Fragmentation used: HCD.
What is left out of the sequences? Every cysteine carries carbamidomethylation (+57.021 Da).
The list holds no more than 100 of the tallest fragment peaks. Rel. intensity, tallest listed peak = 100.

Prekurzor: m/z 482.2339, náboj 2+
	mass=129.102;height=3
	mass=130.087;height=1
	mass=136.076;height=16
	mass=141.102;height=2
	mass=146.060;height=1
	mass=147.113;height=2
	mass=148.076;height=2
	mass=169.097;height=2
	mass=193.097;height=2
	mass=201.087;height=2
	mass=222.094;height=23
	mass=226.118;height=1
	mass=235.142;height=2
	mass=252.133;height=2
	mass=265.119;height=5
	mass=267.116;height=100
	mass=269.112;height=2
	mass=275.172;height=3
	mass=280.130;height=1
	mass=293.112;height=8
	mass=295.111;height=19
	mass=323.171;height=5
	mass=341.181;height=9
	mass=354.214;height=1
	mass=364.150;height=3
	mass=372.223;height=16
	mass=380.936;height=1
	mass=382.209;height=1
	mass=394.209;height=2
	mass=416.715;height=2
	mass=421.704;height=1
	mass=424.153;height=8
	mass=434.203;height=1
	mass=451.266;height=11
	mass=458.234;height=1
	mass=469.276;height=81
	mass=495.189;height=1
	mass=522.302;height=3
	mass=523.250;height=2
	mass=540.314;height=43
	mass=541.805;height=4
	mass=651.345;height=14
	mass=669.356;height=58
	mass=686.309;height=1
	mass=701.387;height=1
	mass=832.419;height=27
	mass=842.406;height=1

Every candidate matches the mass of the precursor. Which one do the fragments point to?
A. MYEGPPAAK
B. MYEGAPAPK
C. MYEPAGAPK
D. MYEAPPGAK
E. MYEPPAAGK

Candidate D, MYEAPPGAK.

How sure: 99%
Annotation:
147.11 → y1+
275.17 → y3+
372.22 → y4+
469.28 → y5+
235.14 → y5++
540.31 → y6+
669.36 → y7+
832.42 → y8+
416.72 → y8++
295.11 → b2+
424.15 → b3+
495.19 → b4+
129.10 → y1-H2O+
130.09 → y1-NH3+
354.21 → y4-H2O+
651.35 → y7-H2O+
267.12 → a2+
141.10 → int AP-CO
169.10 → int AP
201.09 → int EA
226.12 → int PGA
252.13 → int PPG
265.12 → int YE-CO
293.11 → int YE
323.17 → int APPG
364.15 → int YEA
136.08 → immonium Y